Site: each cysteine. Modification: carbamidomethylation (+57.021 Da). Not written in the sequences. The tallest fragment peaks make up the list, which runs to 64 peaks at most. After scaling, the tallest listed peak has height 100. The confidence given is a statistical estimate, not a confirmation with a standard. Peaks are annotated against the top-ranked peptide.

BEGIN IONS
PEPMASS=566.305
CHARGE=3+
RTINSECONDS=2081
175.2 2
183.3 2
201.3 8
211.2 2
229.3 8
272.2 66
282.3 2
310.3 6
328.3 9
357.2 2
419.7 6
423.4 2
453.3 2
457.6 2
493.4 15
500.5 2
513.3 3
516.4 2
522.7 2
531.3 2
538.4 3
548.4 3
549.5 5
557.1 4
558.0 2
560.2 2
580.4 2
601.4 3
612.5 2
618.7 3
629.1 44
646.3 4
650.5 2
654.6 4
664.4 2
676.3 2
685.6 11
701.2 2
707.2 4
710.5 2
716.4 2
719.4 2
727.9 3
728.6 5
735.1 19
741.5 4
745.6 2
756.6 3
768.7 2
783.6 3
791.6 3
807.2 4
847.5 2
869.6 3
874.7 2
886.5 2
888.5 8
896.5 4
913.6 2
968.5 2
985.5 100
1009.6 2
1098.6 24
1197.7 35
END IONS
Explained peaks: {"y1": 175.2, "y2": 272.2, "y5": 531.3, "y7": 741.5, "y10(2+)": 580.4, "y11(2+)": 629.1, "y12(2+)": 685.6, "y13(2+)": 735.1, "b2": 229.3, "b3": 328.3, "b5": 538.4, "b11(2+)": 612.5, "y5-H2O": 513.3, "b2-H2O": 211.2, "b3-H2O": 310.3, "a2": 201.3}
Call: EVVLPFDRLPGSDPR (0.98)
Intensity explained: 39%; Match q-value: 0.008; Neutral mass: 1695.893 Da; Stretches of unproven order: E1-V2, F6-R8, L9-P10, S12-D13

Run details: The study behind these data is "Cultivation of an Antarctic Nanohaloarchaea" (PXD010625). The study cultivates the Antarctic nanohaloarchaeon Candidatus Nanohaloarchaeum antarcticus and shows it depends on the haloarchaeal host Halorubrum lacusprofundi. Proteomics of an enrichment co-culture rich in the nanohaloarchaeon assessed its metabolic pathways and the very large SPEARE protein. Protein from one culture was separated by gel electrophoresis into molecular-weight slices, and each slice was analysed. The sample: run type: fraction series; organism: Candidatus Nanohaloarchaeum antarcticus with Halorubrum lacusprofundi (enrichment co-culture); material: cells (whole cell protein extract); extract: SDS-PAGE gel slice, in-gel trypsin digest; fraction: gel slice 52-95 kDa. Digest: trypsin. The instrument in this experiment was Orbitrap Fusion Lumos. Fragment m/z values are accurate only to about 0.5.